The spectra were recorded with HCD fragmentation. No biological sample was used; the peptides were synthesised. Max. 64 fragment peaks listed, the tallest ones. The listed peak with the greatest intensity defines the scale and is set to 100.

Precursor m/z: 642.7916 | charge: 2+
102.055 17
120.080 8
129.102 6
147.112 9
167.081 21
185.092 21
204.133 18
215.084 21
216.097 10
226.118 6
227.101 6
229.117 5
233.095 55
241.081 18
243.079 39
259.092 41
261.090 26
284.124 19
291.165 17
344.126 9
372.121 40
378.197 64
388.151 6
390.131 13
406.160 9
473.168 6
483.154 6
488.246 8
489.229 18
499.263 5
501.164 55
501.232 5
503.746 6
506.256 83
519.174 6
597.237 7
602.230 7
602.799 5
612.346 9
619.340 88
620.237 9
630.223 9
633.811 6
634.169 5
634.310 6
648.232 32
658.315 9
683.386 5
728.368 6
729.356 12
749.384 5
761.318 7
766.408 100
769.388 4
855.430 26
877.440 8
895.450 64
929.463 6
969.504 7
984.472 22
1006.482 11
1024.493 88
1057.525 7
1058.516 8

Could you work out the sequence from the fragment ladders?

Neutral precursor mass: 1283.569 Da, from m/z 642.7916 at charge 2+.

y ions read from the C-terminal end; the starting point is water plus a proton (19.018):
y1 147.112: +128.094 = K
y2 204.133: +57.021 = G
y3 291.165: +87.032 = S
y4 378.197: +87.032 = S
y5 506.256: +128.059 = Q
y6 619.340: +113.084 = L/I
y7 766.408: +147.068 = F
y8 895.450: +129.042 = E
y9 1024.493: +129.043 = E
Difference between MH+ and the last y ion: 260.08 = maybe E + M; order not shown

For the b series, read from the N-terminus and start from a proton (1.007):
b2 261.090: +260.083 = maybe E + M; order not shown
b3 390.131: +129.041 = E
b4 519.174: +129.043 = E

Sequence with mass gaps: [260.083 Da]EEFLQSSGK. L = Leu or Ile.

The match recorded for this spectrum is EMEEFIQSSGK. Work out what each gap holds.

The gap of 260.083 is EM, calculated 260.083.
Peptide mass: 1283.570 Da (calculated).

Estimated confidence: very high, 99%
Assigned peaks: 102.055 a1; 120.080 imm(F); 129.102 y1-H2O; 147.112 y1; 204.133 y2; 216.097 internal-QS; 233.095 a2; 241.081 internal-EE-H2O; 243.079 b2-H2O; 259.092 internal-EE; 261.090 b2; 291.165 y3; 372.121 b3-H2O; 378.197 y4; 388.151 internal-EEF-H2O; 390.131 b3; 406.160 internal-EEF; 488.246 y5-H2O; 489.229 y5-NH3; 501.164 b4-H2O; 503.746 y9-H2O²⁺; 506.256 y5; 519.174 b4; 619.340 y6; 648.232 b5-H2O; 749.384 y7-NH3; 761.318 b6-H2O; 766.408 y7; 877.440 y8-H2O; 895.450 y8; 1006.482 y9-H2O; 1024.493 y9